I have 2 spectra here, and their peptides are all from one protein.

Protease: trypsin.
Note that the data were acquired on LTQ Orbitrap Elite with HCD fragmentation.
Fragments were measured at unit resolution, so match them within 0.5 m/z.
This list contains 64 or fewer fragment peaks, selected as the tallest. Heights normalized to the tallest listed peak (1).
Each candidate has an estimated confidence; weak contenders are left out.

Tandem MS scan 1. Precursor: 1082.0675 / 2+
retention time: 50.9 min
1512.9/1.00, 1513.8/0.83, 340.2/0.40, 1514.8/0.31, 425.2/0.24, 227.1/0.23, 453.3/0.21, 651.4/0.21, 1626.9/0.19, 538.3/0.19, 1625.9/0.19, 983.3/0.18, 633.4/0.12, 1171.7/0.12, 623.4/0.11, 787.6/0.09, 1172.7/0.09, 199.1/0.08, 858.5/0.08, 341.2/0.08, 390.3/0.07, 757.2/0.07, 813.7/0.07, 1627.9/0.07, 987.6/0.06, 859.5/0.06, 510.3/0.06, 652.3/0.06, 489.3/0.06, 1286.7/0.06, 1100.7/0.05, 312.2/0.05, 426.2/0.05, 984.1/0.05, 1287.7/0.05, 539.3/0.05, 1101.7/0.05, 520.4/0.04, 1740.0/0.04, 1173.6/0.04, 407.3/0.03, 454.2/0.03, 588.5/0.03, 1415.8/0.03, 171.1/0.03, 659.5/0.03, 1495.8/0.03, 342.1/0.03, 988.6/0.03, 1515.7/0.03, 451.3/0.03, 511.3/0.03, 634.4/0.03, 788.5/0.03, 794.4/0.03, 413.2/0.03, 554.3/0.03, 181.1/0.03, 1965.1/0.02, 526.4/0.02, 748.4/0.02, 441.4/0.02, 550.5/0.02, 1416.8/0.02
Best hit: PTPEILPEDALEAGAAVVGTGR
How sure: 99%
Could also be: nothing close
Peak identities:
1512.9/1.00 (y(16)), 1513.8/0.83 (y(16)+i), 340.2/0.40 (unassigned), 1514.8/0.31 (unassigned), 425.2/0.24 (b(4)), 227.1/0.23 (unassigned), 453.3/0.21 (unassigned), 651.4/0.21 (b(6)), 1626.9/0.19 (y(17)+i), 538.3/0.19 (b(5)), 1625.9/0.19 (y(17)), 983.3/0.18 (y(20)(2+)), 633.4/0.12 (b(6)-18), 1171.7/0.12 (y(13)), 623.4/0.11 (a(6)), 787.6/0.09 (y(9)), 1172.7/0.09 (y(13)+i), 199.1/0.08 (b(2)), 858.5/0.08 (y(10)), 341.2/0.08 (unassigned), 390.3/0.07 (y(4)), 757.2/0.07 (y(16)(2+)), 813.7/0.07 (y(17)(2+)), 1627.9/0.07 (unassigned), 987.6/0.06 (y(11)), 859.5/0.06 (unassigned), 510.3/0.06 (a(5)), 652.3/0.06 (b(6)+i), 489.3/0.06 (y(5)), 1286.7/0.06 (y(14)), 1100.7/0.05 (y(12)), 312.2/0.05 (unassigned), 426.2/0.05 (b(4)+i), 984.1/0.05 (unassigned), 1287.7/0.05 (unassigned), 539.3/0.05 (b(5)+i), 1101.7/0.05 (y(12)+i), 520.4/0.04 (b(5)-18), 1740.0/0.04 (unassigned), 1173.6/0.04 (unassigned), 407.3/0.03 (b(4)-18), 454.2/0.03 (unassigned), 588.5/0.03 (y(6)), 1415.8/0.03 (unassigned), 171.1/0.03 (a(2)), 659.5/0.03 (y(7)), 1495.8/0.03 (y(16)-17), 342.1/0.03 (unassigned), 988.6/0.03 (y(11)+i), 1515.7/0.03 (unassigned), 451.3/0.03 (unassigned), 511.3/0.03 (unassigned), 634.4/0.03 (unassigned), 788.5/0.03 (y(9)+i), 794.4/0.03 (unassigned), 413.2/0.03 (unassigned), 554.3/0.03 (unassigned), 181.1/0.03 (b(2)-18), 1965.1/0.02 (y(20)), 526.4/0.02 (unassigned), 748.4/0.02 (unassigned), 441.4/0.02 (unassigned), 550.5/0.02 (unassigned), 1416.8/0.02 (unassigned)

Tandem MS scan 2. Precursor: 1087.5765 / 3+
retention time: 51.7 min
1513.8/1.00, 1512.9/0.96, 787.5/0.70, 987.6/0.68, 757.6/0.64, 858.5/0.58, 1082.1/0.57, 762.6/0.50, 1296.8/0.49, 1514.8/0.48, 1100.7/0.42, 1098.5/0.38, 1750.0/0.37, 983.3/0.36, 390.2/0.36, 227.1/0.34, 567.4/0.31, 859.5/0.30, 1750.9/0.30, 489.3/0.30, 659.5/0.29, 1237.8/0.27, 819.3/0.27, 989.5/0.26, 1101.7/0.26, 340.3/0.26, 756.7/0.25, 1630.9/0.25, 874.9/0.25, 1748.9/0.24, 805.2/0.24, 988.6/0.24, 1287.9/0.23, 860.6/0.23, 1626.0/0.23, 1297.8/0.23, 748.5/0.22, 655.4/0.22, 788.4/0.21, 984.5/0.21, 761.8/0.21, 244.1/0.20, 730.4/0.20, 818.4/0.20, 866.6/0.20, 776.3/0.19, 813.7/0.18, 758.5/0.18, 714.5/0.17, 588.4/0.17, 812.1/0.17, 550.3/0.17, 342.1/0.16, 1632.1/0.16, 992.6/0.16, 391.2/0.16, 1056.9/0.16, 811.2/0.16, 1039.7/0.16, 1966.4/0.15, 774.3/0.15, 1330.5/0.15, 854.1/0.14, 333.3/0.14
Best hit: KDPIIFAQANPTPEILPEDALEAGAAVVGTGR
How sure: 99%
Could also be: nothing close
Peak identities:
1513.8/1.00 (y(16)+i), 1512.9/0.96 (y(16)), 787.5/0.70 (y(9)), 987.6/0.68 (y(11)), 757.6/0.64 (unassigned), 858.5/0.58 (y(10)), 1082.1/0.57 (unassigned), 762.6/0.50 (unassigned), 1296.8/0.49 (b(12)), 1514.8/0.48 (unassigned), 1100.7/0.42 (y(12)), 1098.5/0.38 (b(10)), 1750.0/0.37 (unassigned), 983.3/0.36 (y(20)(2+)), 390.2/0.36 (y(4)), 227.1/0.34 (b(2)-17), 567.4/0.31 (b(5)), 859.5/0.30 (y(10)+i), 1750.9/0.30 (unassigned), 489.3/0.30 (y(5)), 659.5/0.29 (y(7)), 1237.8/0.27 (b(23)(2+)), 819.3/0.27 (unassigned), 989.5/0.26 (unassigned), 1101.7/0.26 (y(12)+i), 340.3/0.26 (unassigned), 756.7/0.25 (y(16)(2+)), 1630.9/0.25 (unassigned), 874.9/0.25 (b(16)(2+)), 1748.9/0.24 (b(16)), 805.2/0.24 (unassigned), 988.6/0.24 (y(11)+i), 1287.9/0.23 (unassigned), 860.6/0.23 (unassigned), 1626.0/0.23 (y(17)), 1297.8/0.23 (b(12)+i), 748.5/0.22 (unassigned), 655.4/0.22 (unassigned), 788.4/0.21 (y(9)+i), 984.5/0.21 (b(9)), 761.8/0.21 (unassigned), 244.1/0.20 (b(2)), 730.4/0.20 (y(8)), 818.4/0.20 (b(15)(2+)), 866.6/0.20 (unassigned), 776.3/0.19 (unassigned), 813.7/0.18 (y(17)(2+)), 758.5/0.18 (unassigned), 714.5/0.17 (b(6)), 588.4/0.17 (y(6)), 812.1/0.17 (unassigned), 550.3/0.17 (unassigned), 342.1/0.16 (unassigned), 1632.1/0.16 (unassigned), 992.6/0.16 (unassigned), 391.2/0.16 (unassigned), 1056.9/0.16 (unassigned), 811.2/0.16 (unassigned), 1039.7/0.16 (unassigned), 1966.4/0.15 (unassigned), 774.3/0.15 (unassigned), 1330.5/0.15 (unassigned), 854.1/0.14 (unassigned), 333.3/0.14 (y(3))

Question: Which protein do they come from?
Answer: Malic protein NAD-binding (Ccel_0138, B8I4H2, Ruminiclostridium cellulolyticum).

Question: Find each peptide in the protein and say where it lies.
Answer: KDPIIFAQANPTPEILPEDALEAGAAVVGTGR (277-308), PTPEILPEDALEAGAAVVGTGR (287-308).

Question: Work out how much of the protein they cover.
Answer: The protein has 391 residues and they cover 32 of them (8%).